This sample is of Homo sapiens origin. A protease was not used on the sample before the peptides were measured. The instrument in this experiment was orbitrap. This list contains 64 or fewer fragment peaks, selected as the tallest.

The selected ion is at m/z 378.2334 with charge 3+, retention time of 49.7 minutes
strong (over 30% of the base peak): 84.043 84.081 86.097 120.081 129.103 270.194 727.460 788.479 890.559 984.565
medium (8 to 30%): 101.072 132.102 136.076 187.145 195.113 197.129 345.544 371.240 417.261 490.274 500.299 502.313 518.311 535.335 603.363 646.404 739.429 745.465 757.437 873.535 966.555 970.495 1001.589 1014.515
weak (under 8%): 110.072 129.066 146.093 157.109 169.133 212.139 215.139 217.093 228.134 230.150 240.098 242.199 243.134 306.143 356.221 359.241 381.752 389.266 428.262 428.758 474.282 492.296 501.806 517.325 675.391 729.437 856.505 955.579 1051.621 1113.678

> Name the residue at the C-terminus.
Leucine or isoleucine, written L/I.

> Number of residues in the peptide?
It contains 9 residues.

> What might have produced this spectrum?
RLFTKVQQI
Estimated probability: 99%

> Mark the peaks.
- immonium K-NH3, 84.081
- immonium L/I, 86.097
- immonium Q, 101.072
- immonium F, 120.081
- y1, 132.102
- int TK-H2O, 212.139
- int VQ, 228.134
- int TK, 230.150
- a2, 242.199
- y2-NH3, 243.134
- b2, 270.194
- a3, 389.266
- b3, 417.261
- b7-H2O²⁺, 428.262
- b7-NH3²⁺, 428.758
- b8-H2O²⁺, 492.296
- b4-H2O, 500.299
- b4, 518.311
- b5, 646.404
- b6-H2O, 727.460
- b6, 745.465
- b7-NH3, 856.505
- b7, 873.535
- b8-NH3, 984.565
- b8, 1001.589

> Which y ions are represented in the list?
y1.

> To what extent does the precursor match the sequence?
The expected m/z is 378.2328, making the error +1.7 ppm.